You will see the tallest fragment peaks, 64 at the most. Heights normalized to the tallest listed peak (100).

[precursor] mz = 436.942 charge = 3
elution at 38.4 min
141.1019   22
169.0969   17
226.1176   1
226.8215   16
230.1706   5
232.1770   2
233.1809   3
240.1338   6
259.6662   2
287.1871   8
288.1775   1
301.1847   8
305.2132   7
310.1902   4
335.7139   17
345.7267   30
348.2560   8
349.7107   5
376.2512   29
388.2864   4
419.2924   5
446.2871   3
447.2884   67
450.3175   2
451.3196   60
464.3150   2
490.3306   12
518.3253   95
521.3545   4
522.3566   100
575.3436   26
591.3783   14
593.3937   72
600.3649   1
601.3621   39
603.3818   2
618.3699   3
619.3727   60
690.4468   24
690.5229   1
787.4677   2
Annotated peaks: 451.3196 = y1+, 522.3566 = y2+, 593.3937 = y3+, 690.4468 = y4+, 345.7267 = y4++, 376.2512 = b1+, 447.2884 = b2+, 518.3253 = b3+, 619.3727 = b4+, 787.4677 = b6+, 601.3621 = b4-H2O+, 348.2560 = a1+, 419.2924 = a2+, 490.3306 = a3+, 591.3783 = a4+, 141.1019 = int. PA-CO, 169.0969 = int. PA, 240.1338 = int. PAA, 305.2132 = whole tag
Top hit: (tmtpro)-AAATPAAK(tmtpro), 0.99
Modified residues: a TMTpro tag on the N-terminus and a TMTpro tag on K8
Calculated mass: 1307.8058 Da
Order taken from the database: none

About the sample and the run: Species sampled: Bdellovibrio bacteriovorus HD100. Sample conditions: strain: HD100 and K-12 MG1655; material: cell pellet; genotype: wild type; medium: Ca/HEPES buffer. Digestion enzyme: trypsin. Instrument = Orbitrap Fusion Lumos.